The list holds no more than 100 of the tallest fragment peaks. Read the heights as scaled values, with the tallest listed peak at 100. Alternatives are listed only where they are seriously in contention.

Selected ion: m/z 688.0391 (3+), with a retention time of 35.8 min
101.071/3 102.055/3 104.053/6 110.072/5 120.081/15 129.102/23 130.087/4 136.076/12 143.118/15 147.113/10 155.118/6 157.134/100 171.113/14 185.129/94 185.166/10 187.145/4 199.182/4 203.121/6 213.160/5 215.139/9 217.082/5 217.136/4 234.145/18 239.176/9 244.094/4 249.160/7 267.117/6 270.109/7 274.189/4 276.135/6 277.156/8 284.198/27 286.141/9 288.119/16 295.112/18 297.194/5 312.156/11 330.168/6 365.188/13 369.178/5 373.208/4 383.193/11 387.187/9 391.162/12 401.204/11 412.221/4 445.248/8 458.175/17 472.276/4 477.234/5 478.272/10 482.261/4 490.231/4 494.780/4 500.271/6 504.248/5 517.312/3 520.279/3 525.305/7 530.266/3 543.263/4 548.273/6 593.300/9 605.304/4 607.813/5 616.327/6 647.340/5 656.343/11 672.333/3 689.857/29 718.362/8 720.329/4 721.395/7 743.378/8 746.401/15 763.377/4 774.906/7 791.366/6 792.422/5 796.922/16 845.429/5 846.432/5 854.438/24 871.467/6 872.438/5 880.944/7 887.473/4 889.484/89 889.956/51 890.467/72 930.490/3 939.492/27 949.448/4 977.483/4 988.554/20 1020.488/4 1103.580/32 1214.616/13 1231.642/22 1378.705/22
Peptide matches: {"ALVADTLFQDVPAKDIMSK": "99%"}
Theoretical neutral mass: 2061.0816 Da; Bonds covered: 17 of 18; From protein: Zinc metalloprotease (MMP0453, Q6M020); Location: 198-216; Neutral mass: 2061.095 Da
Ion assignments: 101.07 -> Imm-Q | 104.05 -> Imm-M | 120.08 -> Imm-F | 129.10 -> y_1-H2O | 130.09 -> y_1-NH3 | 143.12 -> VA-CO internal | 147.11 -> y_1 | 157.13 -> a_2 | 171.11 -> VA internal | 185.13 -> b_2 | 185.17 -> LV-CO internal | 187.15 -> TL-CO internal | 213.16 -> LV internal | 215.14 -> TL internal | 217.08 -> DT internal | 234.15 -> y_2 | 244.09 -> QD internal | 270.11 -> ADT-H2O internal | 276.14 -> FQ internal | 284.20 -> b_3 | 286.14 -> VAD internal | 288.12 -> ADT internal | 297.19 -> PAK internal | 312.16 -> DVP internal | 330.17 -> DTL internal | 365.19 -> y_3 | 383.19 -> DVPA internal | 387.19 -> VADT internal | 391.16 -> FQD internal | 401.20 -> ADTL internal | 412.22 -> PAKD internal | 445.25 -> y_8^2 | 477.23 -> DTLF internal | 478.27 -> y_4 | 490.23 -> FQDV internal | 494.78 -> y_9^2 | 504.25 -> LFQD internal | 525.31 -> PAKDI internal | 593.30 -> y_5 | 607.81 -> y_11-NH3^2 | 616.33 -> y_11^2 | 656.34 -> PAKDIM internal | 689.86 -> y_12^2 | 721.40 -> y_6 | 746.40 -> y_13^2 | 792.42 -> y_7 | 796.92 -> y_14^2 | 845.43 -> y_15-H2O^2 | 854.44 -> y_15^2 | 871.47 -> y_8-H2O | 880.94 -> y_16-H2O^2 | 889.48 -> y_8 | 889.96 -> y_16^2 | 930.49 -> y_17-H2O^2 | 939.49 -> y_17^2 | 988.55 -> y_9 | 1103.58 -> y_10 | 1214.62 -> y_11-NH3 | 1231.64 -> y_11 | 1378.71 -> y_12

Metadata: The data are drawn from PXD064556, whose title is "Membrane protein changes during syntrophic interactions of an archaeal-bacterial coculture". Species in the dataset: Nitratidesulfovibrio vulgaris str. Hildenborough and Methanococcus maripaludis S2. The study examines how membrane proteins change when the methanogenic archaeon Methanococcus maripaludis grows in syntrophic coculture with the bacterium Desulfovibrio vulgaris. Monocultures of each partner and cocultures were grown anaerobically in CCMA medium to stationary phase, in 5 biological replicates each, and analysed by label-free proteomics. Sample conditions: treatment: monoculture; material: whole cells; medium: CCMA medium, anaerobic, 37 °C; time: stationary phase. Digestion: trypsin. Spectra were acquired by HCD fragmentation; the instrument was Orbitrap Exploris 480.